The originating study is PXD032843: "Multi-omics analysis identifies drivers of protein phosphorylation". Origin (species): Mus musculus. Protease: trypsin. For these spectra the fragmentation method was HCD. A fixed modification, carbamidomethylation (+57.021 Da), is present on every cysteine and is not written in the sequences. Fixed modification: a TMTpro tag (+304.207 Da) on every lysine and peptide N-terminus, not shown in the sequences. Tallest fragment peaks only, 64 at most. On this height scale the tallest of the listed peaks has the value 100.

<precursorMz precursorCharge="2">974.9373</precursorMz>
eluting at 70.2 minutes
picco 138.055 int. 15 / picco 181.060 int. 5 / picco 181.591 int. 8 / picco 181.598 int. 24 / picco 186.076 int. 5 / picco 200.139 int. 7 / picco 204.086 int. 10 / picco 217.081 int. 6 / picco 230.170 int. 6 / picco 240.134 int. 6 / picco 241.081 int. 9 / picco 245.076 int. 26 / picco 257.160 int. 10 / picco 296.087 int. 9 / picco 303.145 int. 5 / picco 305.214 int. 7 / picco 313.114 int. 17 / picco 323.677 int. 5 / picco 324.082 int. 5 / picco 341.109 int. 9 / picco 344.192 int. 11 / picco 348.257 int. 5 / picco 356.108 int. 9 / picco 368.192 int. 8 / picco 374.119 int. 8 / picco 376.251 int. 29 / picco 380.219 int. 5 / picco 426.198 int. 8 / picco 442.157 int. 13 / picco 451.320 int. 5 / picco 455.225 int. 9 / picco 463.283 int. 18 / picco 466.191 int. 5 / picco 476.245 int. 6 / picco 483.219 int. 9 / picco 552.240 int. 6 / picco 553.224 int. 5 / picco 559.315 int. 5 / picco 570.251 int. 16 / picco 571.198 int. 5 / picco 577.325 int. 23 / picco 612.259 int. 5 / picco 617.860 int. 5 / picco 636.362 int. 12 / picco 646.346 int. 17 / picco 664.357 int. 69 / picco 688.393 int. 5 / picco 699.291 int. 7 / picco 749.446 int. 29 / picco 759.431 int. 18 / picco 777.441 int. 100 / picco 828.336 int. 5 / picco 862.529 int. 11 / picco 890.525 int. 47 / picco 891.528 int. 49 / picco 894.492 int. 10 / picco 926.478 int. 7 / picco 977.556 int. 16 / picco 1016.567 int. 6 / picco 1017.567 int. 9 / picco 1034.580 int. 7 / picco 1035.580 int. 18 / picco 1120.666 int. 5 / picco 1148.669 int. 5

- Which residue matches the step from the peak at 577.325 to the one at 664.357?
  A gap of 87.032 fits serine (S), residue mass 87.032.

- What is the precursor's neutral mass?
  Evaluating 2 × (m/z − 1.00728) gives 1947.860 Da.

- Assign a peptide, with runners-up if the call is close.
  ASNSLISGLS[Phospho]QDEED
Assignment confidence: 99%

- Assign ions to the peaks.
  245.076 is y2-H2O, 305.214 is intact tag, 348.257 is a1, 374.119 is y3-H2O, 376.251 is b1, 463.283 is b2, 559.315 is b3-H2O, 577.325 is b3, 636.362 is a4, 646.346 is b4-H2O, 664.357 is b4, 749.446 is a5, 759.431 is b5-H2O, 777.441 is b5, 862.529 is a6, 890.525 is b6, 891.528 is b6 iso1, 977.556 is b7, 1016.567 is b8-H2O, 1034.580 is b8

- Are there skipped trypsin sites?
  None were missed.

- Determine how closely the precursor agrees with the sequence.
  Referenced to the computed m/z of 974.9390, the error is -1.8 ppm.

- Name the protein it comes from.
  Exopolyphosphatase PRUNE1 (Prune1, Q8BIW1), residues 391 to 405.

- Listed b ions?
  b1, b2, b3, b4, b5, b6, b7 and b8.